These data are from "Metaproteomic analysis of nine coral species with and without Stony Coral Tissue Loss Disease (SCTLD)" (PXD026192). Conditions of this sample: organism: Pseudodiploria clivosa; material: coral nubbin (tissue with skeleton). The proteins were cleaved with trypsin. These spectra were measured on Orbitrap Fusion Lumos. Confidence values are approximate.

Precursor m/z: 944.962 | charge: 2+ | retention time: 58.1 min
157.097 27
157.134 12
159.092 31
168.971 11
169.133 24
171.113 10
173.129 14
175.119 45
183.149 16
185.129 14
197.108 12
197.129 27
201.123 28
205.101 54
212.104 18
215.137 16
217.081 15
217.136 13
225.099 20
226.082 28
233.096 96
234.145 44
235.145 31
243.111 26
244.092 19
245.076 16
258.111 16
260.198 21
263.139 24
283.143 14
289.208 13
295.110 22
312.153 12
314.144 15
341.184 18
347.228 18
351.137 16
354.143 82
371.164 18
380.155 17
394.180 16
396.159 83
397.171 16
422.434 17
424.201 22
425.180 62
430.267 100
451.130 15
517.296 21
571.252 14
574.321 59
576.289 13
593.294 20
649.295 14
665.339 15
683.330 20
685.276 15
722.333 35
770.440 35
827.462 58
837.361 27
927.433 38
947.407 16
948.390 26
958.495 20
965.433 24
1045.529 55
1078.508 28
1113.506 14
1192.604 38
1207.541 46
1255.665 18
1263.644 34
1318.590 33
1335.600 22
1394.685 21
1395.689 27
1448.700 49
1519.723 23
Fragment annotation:
y2 +SK: 234.145
y4 +PV: 430.267
y5 +S: 517.296
y6 +G: 574.321
y8 +PV: 770.440
y9 +G: 827.462
y10 +M: 958.495
y11 +S: 1045.529
y12 +F: 1192.604
y13 +A: 1263.644
y14 +M: 1394.685
b2 +TM: 233.096
b3 +Y: 396.159
a2: 205.101
internal-PVGS: 341.184
internal-MYV: 394.180
y14 M+1: 1395.689
Peptide call: TMYVMAFSMGPVGSPVSK
How sure: 90%
Alternative assignments: -
Explained intensity: 36%
Cleavages seen: 13 of 17
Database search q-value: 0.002